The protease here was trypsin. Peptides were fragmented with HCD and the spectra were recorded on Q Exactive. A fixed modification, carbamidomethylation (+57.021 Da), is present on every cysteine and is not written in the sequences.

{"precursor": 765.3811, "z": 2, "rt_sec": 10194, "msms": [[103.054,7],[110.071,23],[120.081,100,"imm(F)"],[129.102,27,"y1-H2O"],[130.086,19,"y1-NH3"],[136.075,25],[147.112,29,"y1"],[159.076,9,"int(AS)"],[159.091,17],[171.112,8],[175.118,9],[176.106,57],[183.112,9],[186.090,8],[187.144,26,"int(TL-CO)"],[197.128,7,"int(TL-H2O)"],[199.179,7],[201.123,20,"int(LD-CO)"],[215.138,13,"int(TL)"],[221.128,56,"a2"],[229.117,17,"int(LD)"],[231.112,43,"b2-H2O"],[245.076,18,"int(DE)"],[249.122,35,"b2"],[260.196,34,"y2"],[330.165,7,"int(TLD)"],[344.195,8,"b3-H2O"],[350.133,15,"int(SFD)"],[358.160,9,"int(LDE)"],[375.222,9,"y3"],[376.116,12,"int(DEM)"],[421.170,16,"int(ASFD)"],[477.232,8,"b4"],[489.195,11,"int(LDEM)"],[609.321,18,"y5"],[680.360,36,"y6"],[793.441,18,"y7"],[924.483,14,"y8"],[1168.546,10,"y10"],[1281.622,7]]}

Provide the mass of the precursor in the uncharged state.
1528.748 Da. Working: subtract the proton mass 1.00728 from the m/z, then multiply by 2.

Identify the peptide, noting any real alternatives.
FTLDEMIASFDIK [confident, 99%]

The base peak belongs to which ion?
Ion: imm(F). m/z: 120.081. Corresponds to the immonium ion of phenylalanine.

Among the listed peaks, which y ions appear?
y1, y2, y3, y5, y6, y7, y8 and y10.

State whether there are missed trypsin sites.
No site was missed.

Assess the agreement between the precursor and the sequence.
Error -0.4 ppm vs. calculated m/z 765.3814.